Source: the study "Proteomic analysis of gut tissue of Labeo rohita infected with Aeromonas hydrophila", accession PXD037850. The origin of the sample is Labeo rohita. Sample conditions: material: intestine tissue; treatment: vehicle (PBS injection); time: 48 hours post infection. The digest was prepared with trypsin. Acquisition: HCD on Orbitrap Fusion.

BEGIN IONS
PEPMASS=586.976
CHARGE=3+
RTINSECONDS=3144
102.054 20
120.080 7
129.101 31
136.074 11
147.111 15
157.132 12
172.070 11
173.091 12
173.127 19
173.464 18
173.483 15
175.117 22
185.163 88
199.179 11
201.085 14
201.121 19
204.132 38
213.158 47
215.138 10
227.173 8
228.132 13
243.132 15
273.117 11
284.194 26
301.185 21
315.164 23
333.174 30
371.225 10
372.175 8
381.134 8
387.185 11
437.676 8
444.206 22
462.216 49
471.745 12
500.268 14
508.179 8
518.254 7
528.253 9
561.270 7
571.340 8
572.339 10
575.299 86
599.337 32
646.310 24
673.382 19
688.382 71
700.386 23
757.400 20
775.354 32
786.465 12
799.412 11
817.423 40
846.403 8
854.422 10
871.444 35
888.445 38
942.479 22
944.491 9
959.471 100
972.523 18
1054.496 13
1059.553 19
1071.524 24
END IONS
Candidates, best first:
- KLEEVTGNAELLEEGK (very strong, 99%)
Modified residues: none
Formula: C75H127N19O29
Calculated mass: 1757.9047 Da
Share of listed intensity explained: 53%
Cleavages seen: 13 of 15
Protein: Myosin-11-like isoform X1 (ROHU_015601, A0A498NNZ3)
Observed mass: 1757.906 Da
Stretches of unproven order: K1-E3
What each peak is: 575.299 = y5 | 688.382 = y6 | 462.216 = y4 | 817.423 = y7 | 204.132 = y2 | 871.444 = b8 | 599.337 = b5 | 129.101 = y1-H2O | 333.174 = y3 | 1071.524 = b10 | 315.164 = y3-H2O | 700.386 = b6 | 942.479 = b9 | 444.206 = y4-H2O | 757.400 = b7 | 102.054 = immonium E | 147.111 = y1 | 243.132 = internal-LE | 500.268 = b4 | 201.085 = internal-AE | 1054.496 = b10-NH3 | 173.091 = internal-AE-CO | 471.745 = b9²⁺ | 273.117 = internal-TGN | 199.179 = internal-LL-CO | 172.070 = internal-GN | 799.412 = y7-H2O | 854.422 = b8-NH3 | 215.138 = internal-LE-CO | 371.225 = b3 | 571.340 = a5 | 227.173 = internal-LL | 372.175 = internal-LEE
Probable co-eluting peptide: LSGEITGLTPGK, 2+, precursor 586.83. Ions: 201.121 = b2 | 301.185 = y3 | 387.185 = b4 | 572.339 = y6 | 673.382 = y7 | 786.465 = y8 | 972.523 = y10 | 1059.553 = y11